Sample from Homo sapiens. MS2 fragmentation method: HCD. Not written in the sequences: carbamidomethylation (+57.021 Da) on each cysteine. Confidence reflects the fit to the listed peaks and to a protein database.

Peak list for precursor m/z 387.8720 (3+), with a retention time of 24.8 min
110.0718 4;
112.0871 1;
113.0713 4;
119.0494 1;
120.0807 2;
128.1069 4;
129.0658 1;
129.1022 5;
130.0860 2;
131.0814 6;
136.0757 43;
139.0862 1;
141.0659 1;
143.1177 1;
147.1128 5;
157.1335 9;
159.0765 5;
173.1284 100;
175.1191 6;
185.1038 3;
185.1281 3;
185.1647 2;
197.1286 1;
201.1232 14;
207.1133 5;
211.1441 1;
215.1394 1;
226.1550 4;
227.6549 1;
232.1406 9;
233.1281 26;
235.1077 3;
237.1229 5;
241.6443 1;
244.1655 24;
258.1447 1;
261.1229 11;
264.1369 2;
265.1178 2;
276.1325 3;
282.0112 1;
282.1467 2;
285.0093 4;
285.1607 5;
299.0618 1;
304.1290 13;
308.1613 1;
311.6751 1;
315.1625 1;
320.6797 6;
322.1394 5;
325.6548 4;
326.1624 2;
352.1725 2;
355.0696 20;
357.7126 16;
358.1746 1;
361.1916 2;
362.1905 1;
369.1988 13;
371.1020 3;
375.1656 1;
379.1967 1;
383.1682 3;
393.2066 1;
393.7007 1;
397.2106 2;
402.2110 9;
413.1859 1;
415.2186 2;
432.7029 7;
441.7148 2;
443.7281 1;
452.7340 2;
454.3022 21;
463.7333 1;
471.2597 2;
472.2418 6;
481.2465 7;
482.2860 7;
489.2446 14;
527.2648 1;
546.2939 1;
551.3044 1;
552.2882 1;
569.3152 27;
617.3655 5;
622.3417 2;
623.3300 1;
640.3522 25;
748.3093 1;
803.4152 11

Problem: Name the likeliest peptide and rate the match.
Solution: SLGTYASLHGR
How sure: 99%

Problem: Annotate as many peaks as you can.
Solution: y1 175.1191; y2 232.1406; y3 369.1988; y3^2 185.1038; y4 482.2860; y4^2 241.6443; y5 569.3152; y5^2 285.1607; y6 640.3522; y6^2 320.6797; y7 803.4152; y7^2 402.2110; y8^2 452.7340; y9^2 481.2465; b2 201.1232; b3 258.1447; y3-NH3 352.1725; y5-H2O 551.3044; y5-NH3 552.2882; y6-H2O 622.3417; y6-NH3 623.3300; y6-H2O^2 311.6751; y7-H2O^2 393.2066; y7-NH3^2 393.7007; y8-H2O^2 443.7281; y9-H2O^2 472.2418; a2 173.1284; internal-GT-CO 131.0814; internal-GT-H2O 141.0659; internal-GT 159.0765; internal-YA-CO 207.1133; internal-YA 235.1077; internal-TY-CO 237.1229; internal-TY 265.1178; internal-GTY-H2O 304.1290; internal-GTY 322.1394; imm. H 110.0718; imm. R-NH3 112.0871; imm. Y 136.0757

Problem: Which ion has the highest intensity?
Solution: m/z 173.1284, ion a2, the first 2 residues (SL), charge 1+, minus CO.